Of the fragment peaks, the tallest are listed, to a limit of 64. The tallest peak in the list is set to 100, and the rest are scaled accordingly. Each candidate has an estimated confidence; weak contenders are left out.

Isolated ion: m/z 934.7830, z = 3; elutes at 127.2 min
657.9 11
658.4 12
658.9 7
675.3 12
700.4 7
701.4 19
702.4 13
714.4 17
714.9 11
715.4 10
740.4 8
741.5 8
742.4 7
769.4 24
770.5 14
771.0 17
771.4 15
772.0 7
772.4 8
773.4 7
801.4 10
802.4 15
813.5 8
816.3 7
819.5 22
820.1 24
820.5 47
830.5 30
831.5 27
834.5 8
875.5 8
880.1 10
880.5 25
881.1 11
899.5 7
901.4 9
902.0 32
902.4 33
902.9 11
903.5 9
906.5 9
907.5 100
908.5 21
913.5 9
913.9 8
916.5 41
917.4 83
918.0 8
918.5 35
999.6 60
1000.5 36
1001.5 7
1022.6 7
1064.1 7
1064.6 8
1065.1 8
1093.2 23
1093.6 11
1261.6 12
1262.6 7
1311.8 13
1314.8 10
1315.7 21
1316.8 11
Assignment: [iTRAQ8plex]-EQQNAFYEILN[Deamidated]M[Oxidation]PNLNEEQR at M+1
Confidence: 0.70
Peak identities: 675.3 -> y5 | 902.4 -> y7 | 1261.6 -> y10 | 875.5 -> b5 | 1022.6 -> b6 | 771.0 -> b10++ | 902.0 -> b12++ | 1064.1 -> b15++ | 999.6 -> y8 or y16++ | 1262.6 -> y10 iso1

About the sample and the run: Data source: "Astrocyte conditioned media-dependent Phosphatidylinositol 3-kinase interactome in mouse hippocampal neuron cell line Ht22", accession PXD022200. Sampled organism(s): Mus musculus. The study asks which proteins bind neuronal PI3K in response to astrocyte-secreted signals. Experimental condition: strain: Ht22; material: cells; extract: PI3K p85 immunoprecipitate; mixed channels: astrocyte conditioned media x3, cell-free media x3, blocking-peptide negative control. Peptides were produced with trypsin as the protease. Recorded with CID fragmentation (instrument: Orbitrap Fusion). Fragment m/z values are accurate only to about 0.5.